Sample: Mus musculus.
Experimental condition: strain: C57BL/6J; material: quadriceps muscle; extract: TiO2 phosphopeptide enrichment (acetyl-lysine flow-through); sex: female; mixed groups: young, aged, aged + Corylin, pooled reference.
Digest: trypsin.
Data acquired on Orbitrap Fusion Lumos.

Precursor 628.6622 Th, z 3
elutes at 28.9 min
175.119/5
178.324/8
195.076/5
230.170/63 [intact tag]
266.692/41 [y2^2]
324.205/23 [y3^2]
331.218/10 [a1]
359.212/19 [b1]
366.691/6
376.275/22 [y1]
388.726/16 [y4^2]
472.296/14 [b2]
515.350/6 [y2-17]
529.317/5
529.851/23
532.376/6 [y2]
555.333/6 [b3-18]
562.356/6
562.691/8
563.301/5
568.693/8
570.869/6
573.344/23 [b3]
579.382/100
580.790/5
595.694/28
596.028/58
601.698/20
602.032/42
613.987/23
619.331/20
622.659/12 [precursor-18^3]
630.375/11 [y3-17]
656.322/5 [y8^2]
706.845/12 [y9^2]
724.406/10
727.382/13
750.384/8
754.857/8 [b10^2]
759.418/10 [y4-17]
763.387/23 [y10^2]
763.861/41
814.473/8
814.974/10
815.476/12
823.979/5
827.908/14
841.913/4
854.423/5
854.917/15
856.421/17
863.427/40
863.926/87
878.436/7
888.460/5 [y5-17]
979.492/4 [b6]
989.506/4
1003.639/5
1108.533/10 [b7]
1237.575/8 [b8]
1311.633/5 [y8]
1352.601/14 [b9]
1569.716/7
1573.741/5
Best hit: (+229.16)-ELTYQS(+27.99)EEDRK(+229.16) [0.85]; other [0.15]
Mods: a TMT 6/10/11-plex tag on the N-terminus, formylation on S6 and a TMT 6/10/11-plex tag on K11
Intensity explained: 35%
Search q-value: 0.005
Protein's organism: Mus musculus
Precursor neutral mass: 1882.965 Da
Order not shown by the fragments: Y4-S6